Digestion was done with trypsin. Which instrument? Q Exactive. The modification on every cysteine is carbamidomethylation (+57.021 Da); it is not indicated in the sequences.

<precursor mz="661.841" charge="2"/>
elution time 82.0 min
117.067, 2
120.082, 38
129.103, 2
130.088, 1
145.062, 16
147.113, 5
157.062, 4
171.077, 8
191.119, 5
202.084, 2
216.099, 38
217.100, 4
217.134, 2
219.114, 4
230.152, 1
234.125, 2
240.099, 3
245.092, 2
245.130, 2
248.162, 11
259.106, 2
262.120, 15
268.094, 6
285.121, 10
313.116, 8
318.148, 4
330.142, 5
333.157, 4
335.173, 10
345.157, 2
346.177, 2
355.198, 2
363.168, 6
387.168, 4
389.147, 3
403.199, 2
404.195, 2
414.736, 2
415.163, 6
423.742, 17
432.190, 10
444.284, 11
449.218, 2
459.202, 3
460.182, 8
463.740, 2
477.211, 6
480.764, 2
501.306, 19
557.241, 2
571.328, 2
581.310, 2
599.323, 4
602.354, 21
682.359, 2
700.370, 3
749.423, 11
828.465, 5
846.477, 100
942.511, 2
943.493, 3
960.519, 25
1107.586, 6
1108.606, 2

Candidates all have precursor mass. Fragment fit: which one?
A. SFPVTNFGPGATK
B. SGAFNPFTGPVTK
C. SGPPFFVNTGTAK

It's B: SGAFNPFTGPVTK.

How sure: 99%
Labelled peaks:
- a2, 117.07
- immonium F, 120.08
- y1-H2O, 129.10
- y1-NH3, 130.09
- b2, 145.06
- y1, 147.11
- internal-AF-CO, 191.12
- b3, 216.10
- b3 isotope, 217.10
- internal-PF-CO, 217.13
- internal-AF, 219.11
- y2-H2O, 230.15
- internal-FN-CO, 234.13
- internal-PF, 245.13
- y2, 248.16
- internal-FN, 262.12
- internal-AFN, 333.16
- a4, 335.17
- b4-H2O, 345.16
- internal-PFT, 346.18
- internal-TGPV, 355.20
- b4, 363.17
- internal-PFTG, 403.20
- y8-H2O^2+, 414.74
- y8^2+, 423.74
- y4, 444.28
- a5, 449.22
- b5-H2O, 459.20
- b5-NH3, 460.18
- b5, 477.21
- y9^2+, 480.76
- y5, 501.31
- b6-NH3, 557.24
- internal-PFTGPV, 599.32
- y6, 602.35
- y7, 749.42
- y8-H2O, 828.47
- y8, 846.48
- y9-H2O, 942.51
- y9-NH3, 943.49
- y9, 960.52
- y10, 1107.59